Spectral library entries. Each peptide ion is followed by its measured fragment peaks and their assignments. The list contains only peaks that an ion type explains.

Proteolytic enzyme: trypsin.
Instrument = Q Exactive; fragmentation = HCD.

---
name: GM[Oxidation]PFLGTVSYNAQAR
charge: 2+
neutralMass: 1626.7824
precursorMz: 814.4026
mzs: [120.081,136.076,175.119,205.064,358.211,498.273,703.359,703.860,712.366,722.361,809.389,908.460,1009.506,1066.526,1179.609,1423.727]
intensities: [1.00,0.43,0.57,0.17,0.17,0.22,0.14,0.18,0.50,0.14,0.45,0.25,0.16,0.86,0.35,0.25]
assignment: ["imm(F)","imm(Y)","y1","b2","internal PFL","b5-CH4SO","y13-H2O^2","y13-NH3^2","y13^2","y6","y7","y8","y9","y10","y11","y13"]
Est. probability: 0.90

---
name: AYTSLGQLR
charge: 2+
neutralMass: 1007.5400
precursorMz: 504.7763
mzs: [74.061,84.045,86.097,101.071,136.076,171.076,175.119,189.087,201.123,207.113,235.107,237.123,265.119,288.203,378.721,460.253,473.283,586.367,673.398,774.446]
intensities: [0.19,0.33,0.79,0.31,0.96,0.07,0.29,0.08,0.08,1.00,0.34,0.08,0.06,0.07,0.10,0.22,0.50,0.35,0.38,0.65]
assignment: ["imm(T)","imm(Q-NH3)","imm(L/I)","imm(Q)","imm(Y)","internal TS-H2O","y1","internal TS","internal SL","a2","b2","internal YT-CO","internal YT","y2","y7-H2O^2","y8-H2O^2","y4","y5","y6","y7"]
Est. probability: 0.99

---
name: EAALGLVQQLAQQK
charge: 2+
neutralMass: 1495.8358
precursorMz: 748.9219
mzs: [129.102,130.086,147.113,173.092,201.086,242.150,254.114,257.160,258.145,272.124,275.170,386.204,403.231,424.218,442.227,474.268,555.315,587.352,715.413,826.443,843.468,942.539,1055.623,1112.642,1225.735]
intensities: [1.00,0.17,0.35,0.17,0.36,0.21,0.20,0.16,0.18,0.86,0.21,0.25,0.22,0.48,0.25,0.48,0.20,0.28,0.22,0.29,0.64,0.76,0.22,0.91,0.16]
assignment: ["y1-H2O","y1-NH3","y1","a2","b2","internal ALG","b3-H2O","y2-H2O","y2-NH3","b3","y2","y3-NH3","y3","b5-H2O","b5","y4","b6","y5","y6","y7-NH3","y7","y8","y9","y10","y11"]
Est. probability: 0.99

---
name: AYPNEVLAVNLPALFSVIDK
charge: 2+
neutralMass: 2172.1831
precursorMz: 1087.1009
mzs: [207.112,212.102,262.139,284.196,341.145,343.160,375.222,440.213,474.290,504.206,553.297,561.323,575.242,624.333,657.283,674.312,708.391,759.403,770.372,787.396,821.480,841.405,858.426,957.502,970.046,970.546,989.563,1102.649,1184.629,1216.690,1315.761,1386.796,1499.879,1598.952]
intensities: [0.08,0.29,0.12,0.09,0.81,0.06,0.14,0.74,0.05,0.05,0.31,0.21,0.14,0.38,0.08,0.28,0.17,0.07,0.06,0.20,0.09,0.05,0.17,0.12,0.16,0.25,1.00,0.28,0.08,0.89,0.60,0.72,0.63,0.18]
assignment: ["a2","internal PN","y2","internal VLA","internal PNE","internal NEV","y3","internal PNEV","y4","internal YPNE","internal PNEVL","y5","b5","internal PNEVLA","b6-NH3","b6","y6","a7","b7-NH3","b7","y7","b8-NH3","b8","b9","y18^2","y18^2 iso1","y9","y10","b11","y11","y12","y13","y14","y15"]
Est. probability: 0.99